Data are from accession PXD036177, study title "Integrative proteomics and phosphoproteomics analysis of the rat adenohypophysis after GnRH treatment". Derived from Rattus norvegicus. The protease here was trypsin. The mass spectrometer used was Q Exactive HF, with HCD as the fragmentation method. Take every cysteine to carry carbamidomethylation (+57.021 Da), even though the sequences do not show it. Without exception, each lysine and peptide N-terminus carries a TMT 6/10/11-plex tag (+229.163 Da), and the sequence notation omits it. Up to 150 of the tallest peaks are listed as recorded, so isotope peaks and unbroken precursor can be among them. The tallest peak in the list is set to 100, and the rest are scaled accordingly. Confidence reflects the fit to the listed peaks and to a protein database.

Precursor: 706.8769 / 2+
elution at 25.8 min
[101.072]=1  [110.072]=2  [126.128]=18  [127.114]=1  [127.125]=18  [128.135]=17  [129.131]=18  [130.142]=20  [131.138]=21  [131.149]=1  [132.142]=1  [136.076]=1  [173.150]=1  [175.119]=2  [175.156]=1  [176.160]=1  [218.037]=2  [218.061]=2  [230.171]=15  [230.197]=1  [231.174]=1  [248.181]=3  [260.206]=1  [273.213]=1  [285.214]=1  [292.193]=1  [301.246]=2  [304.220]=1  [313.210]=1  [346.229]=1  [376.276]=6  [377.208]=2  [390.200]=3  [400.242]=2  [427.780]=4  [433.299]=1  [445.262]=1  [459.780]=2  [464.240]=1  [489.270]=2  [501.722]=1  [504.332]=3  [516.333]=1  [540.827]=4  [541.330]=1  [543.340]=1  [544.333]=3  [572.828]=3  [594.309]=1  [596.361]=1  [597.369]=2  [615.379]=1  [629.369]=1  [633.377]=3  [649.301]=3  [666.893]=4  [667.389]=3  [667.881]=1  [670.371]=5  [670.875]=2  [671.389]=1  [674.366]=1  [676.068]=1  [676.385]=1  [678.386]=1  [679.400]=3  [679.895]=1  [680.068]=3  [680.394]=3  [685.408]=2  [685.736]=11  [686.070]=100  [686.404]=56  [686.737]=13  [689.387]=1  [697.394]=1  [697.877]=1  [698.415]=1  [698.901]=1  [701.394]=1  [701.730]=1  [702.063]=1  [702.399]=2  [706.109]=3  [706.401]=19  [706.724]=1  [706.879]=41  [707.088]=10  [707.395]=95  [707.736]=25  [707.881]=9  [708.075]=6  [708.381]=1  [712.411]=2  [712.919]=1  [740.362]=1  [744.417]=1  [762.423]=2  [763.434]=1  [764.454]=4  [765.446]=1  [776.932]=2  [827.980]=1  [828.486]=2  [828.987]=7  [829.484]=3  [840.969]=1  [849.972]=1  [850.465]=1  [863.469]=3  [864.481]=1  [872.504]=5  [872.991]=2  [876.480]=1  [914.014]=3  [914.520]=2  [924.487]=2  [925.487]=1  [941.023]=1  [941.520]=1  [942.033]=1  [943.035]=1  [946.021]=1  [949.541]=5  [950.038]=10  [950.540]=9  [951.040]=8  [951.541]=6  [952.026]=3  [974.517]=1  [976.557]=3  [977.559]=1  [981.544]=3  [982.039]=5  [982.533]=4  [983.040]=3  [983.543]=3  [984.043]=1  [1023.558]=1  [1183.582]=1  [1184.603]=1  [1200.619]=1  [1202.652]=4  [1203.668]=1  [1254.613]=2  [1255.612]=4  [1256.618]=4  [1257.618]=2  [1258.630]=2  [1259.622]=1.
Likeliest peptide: CVCPAGYK
Estimated confidence: good
Mass error: +2.5 ppm; Share of listed intensity explained: 25%; Bond coverage: 5 of 7; Source protein: Laminin subunit gamma 2 (Lamc2, F1LRH4); Protein positions: 439-446; Precursor neutral mass: 1411.739 Da
Fragment assignments:
reporter ion: 126.128
reporter ion: 127.125
reporter ion: 128.135
reporter ion: 129.131
reporter ion: 130.142
reporter ion: 131.138
reporter ion: 131.149
reporter ion isotope: 132.142
Imm-Y: 136.076
tag ion: 230.171
tag ion isotope: 231.174
y1: 376.276
b1: 390.200
b2: 489.270
y3: 596.361
b3: 649.301
precursor-H2O^2+: 697.877
precursor^2+: 706.879
y5: 764.454
y6: 924.487
y6 isotope: 925.487
y7: 1023.558
Probable second peptide in the scan: M(ox)SPKPELTEEQK, 3+, precursor 707.40. Ions: b2 464.240, y2 504.332, y3 633.377, y4 762.423, y5 863.469, y6 976.557, y8 1202.652